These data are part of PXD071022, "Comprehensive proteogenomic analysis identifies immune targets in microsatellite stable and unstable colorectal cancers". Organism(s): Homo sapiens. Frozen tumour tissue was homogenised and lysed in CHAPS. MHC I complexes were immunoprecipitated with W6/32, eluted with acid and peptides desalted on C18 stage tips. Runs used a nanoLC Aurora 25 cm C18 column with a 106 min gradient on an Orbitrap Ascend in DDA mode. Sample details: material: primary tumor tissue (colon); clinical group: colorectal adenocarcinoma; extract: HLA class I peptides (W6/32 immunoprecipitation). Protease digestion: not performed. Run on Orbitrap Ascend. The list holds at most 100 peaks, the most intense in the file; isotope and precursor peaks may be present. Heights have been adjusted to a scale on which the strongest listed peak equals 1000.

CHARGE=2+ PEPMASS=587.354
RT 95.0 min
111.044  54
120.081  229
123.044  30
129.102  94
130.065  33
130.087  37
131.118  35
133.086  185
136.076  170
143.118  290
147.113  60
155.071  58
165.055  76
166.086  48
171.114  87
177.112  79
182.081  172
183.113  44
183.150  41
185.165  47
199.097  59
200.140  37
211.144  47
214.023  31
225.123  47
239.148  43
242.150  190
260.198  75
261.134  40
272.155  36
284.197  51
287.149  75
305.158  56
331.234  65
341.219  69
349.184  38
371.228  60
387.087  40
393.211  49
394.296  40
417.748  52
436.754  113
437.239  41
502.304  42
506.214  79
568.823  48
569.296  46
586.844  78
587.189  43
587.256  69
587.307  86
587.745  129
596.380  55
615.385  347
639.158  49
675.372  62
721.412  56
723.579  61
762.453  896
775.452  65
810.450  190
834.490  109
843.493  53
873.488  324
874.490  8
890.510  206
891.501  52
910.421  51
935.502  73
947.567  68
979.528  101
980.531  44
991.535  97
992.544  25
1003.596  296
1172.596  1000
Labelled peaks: 147.113: y1, 260.198: y2, 331.234: y3, 615.385: y6, 762.453: y7, 890.510: y8, 1003.596: y9, 502.304: y9²⁺, 171.114: b2, 284.197: b3, 129.102: y1-H2O, 130.087: y1-NH3, 873.488: y8-NH3, 143.118: a2, 341.219: int(VLQ), 120.081: imm(F), 874.490: y8-NH3 M+1
Hits:
- AVLQFGNIALK	0.99
Modifications: none; Calculated mass: 1172.6917 Da; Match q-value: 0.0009; Organism: Homo sapiens; Precursor neutral mass: 1172.693 Da; Residues the ladder does not order: A1-V2, G6-I8